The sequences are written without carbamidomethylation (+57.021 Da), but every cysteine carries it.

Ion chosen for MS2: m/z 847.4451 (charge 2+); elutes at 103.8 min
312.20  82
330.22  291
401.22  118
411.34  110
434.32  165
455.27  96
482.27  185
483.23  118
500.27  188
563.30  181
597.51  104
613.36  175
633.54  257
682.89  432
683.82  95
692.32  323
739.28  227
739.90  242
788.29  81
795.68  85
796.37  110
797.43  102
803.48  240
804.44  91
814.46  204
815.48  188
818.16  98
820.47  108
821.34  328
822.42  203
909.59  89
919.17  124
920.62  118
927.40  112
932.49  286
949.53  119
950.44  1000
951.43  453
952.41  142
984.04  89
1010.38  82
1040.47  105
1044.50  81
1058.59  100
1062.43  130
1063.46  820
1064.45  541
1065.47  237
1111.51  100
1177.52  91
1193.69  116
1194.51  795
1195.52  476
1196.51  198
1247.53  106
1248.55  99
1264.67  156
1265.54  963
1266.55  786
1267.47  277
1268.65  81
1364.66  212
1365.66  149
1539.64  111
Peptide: SELVAMLEEEELR[Label:13C(6)15N(4)]K[Label:13C(6)15N(2)]
Reliability: 0.99
Share of listed intensity explained: 65%; Cleavages seen: 11 of 13; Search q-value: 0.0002; Protein: ADP-ribosylation factor-like protein 1 (ARL1, P40616); Location: 105-118; Species: Homo sapiens
Peaks accounted for: 950.44: y(7)+, 1265.54: y(10)+, 1063.46: y(8)+, 1194.51: y(9)+, 1266.55: y(10)+ 13C, 1064.45: y(8)+ 13C, 1195.52: y(9)+ 13C, 951.43: y(7)+ 13C, 682.89: y(11)++, 821.34: y(6)+, 692.32: y(5)+, 330.22: b(3)+, 633.54: y(10)++, 739.28: y(12)++, 1364.66: y(11)+, 822.42: y(6)+ 13C, 500.27: b(5)+, 482.27: b(5)-H2O+, 563.30: y(4)+, 434.32: y(3)+, 1365.66: y(11)+ 13C, 401.22: a(4)+, 1539.64: b(13)+, 1247.53: y(10)-H2O+, 1177.52: y(9)-NH3+

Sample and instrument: The sample was taken from Homo sapiens. The study identifies interaction partners of the retromer-associated sorting nexin SNX3 in human cells to understand how SNX3-retromer sorts the Wnt chaperone Wntless. GFP, GFP-SNX3 and GFP-SNX12 expressing RPE-1 cells were SILAC-labelled, immunoisolated with GFP traps, pooled and analysed together in one multiplexed LC-MS/MS dataset. Digestion: trypsin. MS instrument: LTQ Orbitrap Velos | fragmentation: CID. Expect fragment mass errors of up to 0.5 m/z.